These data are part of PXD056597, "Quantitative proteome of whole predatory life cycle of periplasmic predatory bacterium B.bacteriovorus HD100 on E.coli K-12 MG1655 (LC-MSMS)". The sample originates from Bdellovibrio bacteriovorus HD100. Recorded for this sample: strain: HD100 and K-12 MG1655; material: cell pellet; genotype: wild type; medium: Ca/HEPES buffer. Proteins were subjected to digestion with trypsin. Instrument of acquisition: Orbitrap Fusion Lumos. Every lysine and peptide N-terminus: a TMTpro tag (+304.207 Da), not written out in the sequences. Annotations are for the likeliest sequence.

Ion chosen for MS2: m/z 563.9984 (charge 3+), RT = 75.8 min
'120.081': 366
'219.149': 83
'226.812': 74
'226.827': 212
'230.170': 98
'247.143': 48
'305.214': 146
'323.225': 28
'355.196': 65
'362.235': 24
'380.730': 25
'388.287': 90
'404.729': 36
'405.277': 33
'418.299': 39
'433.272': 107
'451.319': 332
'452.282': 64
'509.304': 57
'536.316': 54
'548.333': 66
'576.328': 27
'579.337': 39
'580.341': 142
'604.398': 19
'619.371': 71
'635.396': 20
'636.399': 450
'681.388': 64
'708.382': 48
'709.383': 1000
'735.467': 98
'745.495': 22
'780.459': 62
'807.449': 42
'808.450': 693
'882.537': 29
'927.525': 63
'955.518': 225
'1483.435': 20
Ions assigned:
451.319: y1+ +K
636.399: y3+ +AN
735.467: y4+ +V
882.537: y5+ +F
452.282: b1+ +F
509.304: b2+ +G
580.341: b3+ +A
709.383: b4+ +E
808.450: b5+ +V
955.518: b6+ +F
548.333: y2-NH3+
619.371: y3-NH3+
681.388: a4+
780.459: a5+
927.525: a6+
219.149: internal-VF-CO
247.143: internal-VF
120.081: imm F
305.214: cleaved tag
Ranking:
  FGAEVFVANK | 0.99
Modified residues: only the fixed ones | Elemental formula: C67[13C]14H126N14[15N]4O20 | Calculated monoisotopic mass: 1688.9747 Da | Error: -0.8 ppm | Explained intensity: 78% | Cleavages seen: 8 of 9 | Source protein: Solute-binding protein family 3/N-terminal domain-containing protein (Bd0257, Q6MR42) | Observed mass: 1688.973 Da | Residues the ladder does not order: A8-N9